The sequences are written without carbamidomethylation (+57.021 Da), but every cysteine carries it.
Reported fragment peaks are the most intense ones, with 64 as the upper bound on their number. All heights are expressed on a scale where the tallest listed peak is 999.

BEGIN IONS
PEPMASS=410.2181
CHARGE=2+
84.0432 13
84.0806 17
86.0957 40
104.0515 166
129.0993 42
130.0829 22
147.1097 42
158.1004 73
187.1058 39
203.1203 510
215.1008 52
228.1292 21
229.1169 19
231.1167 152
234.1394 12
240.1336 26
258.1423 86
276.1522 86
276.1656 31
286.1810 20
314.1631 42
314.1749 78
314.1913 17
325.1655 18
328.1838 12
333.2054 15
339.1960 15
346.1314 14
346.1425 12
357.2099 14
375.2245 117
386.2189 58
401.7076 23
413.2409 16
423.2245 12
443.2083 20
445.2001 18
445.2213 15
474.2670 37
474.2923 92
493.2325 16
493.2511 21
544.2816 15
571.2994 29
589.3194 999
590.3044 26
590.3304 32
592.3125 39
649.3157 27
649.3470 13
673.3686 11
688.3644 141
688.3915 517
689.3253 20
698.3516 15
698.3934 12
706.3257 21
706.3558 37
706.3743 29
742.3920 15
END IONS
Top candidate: MVDVVEK
Probability correct: 0.99
Other possibilities: n/a
PTMs: none
Molecular formula: C35H62N8O12S
Theoretical neutral mass: 818.4208 Da
Bonds covered: 5 of 6
Order not shown by the fragments: E6-K7
Peak annotations: 84.0432 is immonium E-H2O; 84.0806 is immonium K-NH3; 104.0515 is immonium M; 187.1058 is int VD-CO; 203.1203 is a2+; 215.1008 is int VD; 229.1169 is int VE; 231.1167 is b2+; 258.1423 is y2-H2O+; 276.1522 is y2+; 346.1425 is b3+; 357.2099 is y3-H2O+; 375.2245 is y3+; 401.7076 is prec-NH3++; 413.2409 is int VDVV; 474.2923 is y4+; 544.2816 is b5+; 589.3194 is y5+; 688.3915 is y6+

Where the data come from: The origin of the sample is Homo sapiens. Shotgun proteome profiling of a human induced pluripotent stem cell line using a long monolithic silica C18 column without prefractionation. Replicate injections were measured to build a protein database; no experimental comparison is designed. Recorded for this sample: material: induced pluripotent stem cells; strain: 32R1-P32. Proteolysis was carried out with trypsin. The data come from TripleTOF 5600.